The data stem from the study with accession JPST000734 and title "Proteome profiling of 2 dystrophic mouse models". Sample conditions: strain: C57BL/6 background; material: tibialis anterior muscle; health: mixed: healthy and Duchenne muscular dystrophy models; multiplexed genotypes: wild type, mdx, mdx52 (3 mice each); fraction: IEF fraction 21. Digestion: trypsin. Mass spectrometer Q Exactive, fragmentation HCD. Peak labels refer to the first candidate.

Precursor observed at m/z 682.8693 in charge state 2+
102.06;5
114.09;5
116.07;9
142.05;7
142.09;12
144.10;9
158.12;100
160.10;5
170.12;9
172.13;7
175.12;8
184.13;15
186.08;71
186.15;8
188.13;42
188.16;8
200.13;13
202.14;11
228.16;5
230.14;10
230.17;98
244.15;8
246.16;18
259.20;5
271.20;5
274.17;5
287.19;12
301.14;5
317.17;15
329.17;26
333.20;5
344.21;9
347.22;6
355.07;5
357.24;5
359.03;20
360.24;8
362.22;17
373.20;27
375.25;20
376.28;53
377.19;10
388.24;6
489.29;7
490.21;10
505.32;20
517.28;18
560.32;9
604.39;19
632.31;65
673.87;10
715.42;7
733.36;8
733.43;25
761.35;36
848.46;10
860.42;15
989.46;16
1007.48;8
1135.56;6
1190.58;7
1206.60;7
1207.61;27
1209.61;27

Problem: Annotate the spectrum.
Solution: 376.28 y1 +K(tmt); 505.32 y2 +E; 604.39 y3 +V; 733.43 y4 +E; 848.46 y5 +D; 287.19 b1 +(tmt)-G; 388.24 b2 +T; 517.28 b3 +E; 632.31 b4 +D; 761.35 b5 +E; 860.42 b6 +V; 989.46 b7 +E; 715.42 y4-H2O; 259.20 a1; 360.24 a2; 489.29 a3; 733.36 a5; 673.87 prec-H2O^2; 102.06 E immonium; 230.17 tag ion

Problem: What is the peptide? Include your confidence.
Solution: (tmt)-GTEDEVEK(tmt) [0.99]